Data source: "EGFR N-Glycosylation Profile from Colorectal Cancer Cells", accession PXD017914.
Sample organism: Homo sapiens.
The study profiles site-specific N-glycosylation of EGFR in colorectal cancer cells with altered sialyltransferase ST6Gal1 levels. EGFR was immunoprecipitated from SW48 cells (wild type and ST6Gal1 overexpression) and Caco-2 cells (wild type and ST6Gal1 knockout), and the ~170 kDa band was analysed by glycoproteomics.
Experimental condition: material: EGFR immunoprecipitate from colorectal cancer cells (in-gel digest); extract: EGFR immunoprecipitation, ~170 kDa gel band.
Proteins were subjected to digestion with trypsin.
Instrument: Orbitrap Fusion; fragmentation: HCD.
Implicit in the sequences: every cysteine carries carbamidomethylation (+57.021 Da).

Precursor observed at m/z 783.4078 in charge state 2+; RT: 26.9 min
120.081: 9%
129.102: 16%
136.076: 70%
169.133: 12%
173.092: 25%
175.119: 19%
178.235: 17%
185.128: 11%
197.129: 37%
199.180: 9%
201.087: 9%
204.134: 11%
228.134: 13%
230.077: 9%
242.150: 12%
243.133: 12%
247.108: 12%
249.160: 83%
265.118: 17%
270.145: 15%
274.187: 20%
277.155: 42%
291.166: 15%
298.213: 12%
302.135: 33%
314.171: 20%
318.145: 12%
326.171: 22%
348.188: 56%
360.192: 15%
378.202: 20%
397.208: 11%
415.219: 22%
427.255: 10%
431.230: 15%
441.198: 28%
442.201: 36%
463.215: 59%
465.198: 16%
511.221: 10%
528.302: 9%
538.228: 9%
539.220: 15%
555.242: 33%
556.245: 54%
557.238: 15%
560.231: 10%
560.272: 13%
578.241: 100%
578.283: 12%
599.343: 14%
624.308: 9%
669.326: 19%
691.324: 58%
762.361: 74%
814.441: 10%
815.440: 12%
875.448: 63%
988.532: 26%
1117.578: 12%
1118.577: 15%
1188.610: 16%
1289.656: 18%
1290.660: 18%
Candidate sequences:
1) IYTAEILAIDDGSGK | high, 99%
Precursor mass error: +1.7 ppm | Cleavages seen: 12 of 14 | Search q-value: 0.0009 | Protein's organism: Homo sapiens
Fragment annotation:
y1-H2O+ 129.102
immonium Y 136.076
internal TA 173.092
internal LA 185.128
internal AE 201.087
y2+ 204.134
internal EI 243.133
internal YT-H2O 247.108
a2+ 249.160
internal YT 265.118
b2+ 277.155
y3+ 291.166
internal ILA 298.213
internal TAE 302.135
internal AEI 314.171
y4+ 348.188
b3-H2O+ 360.192
b3+ 378.202
internal TAEI 415.219
internal AEIL 427.255
b4-H2O+ 431.230
y5+ 463.215
internal YTAE 465.198
y6-H2O+ 560.231
b5-H2O+ 560.272
y6+ 578.241
b5+ 578.283
y7+ 691.324
y8+ 762.361
y9+ 875.448
y10+ 988.532
y11+ 1117.578
y11+ isotope 1118.577
y12+ 1188.610
y13+ 1289.656
y13+ isotope 1290.660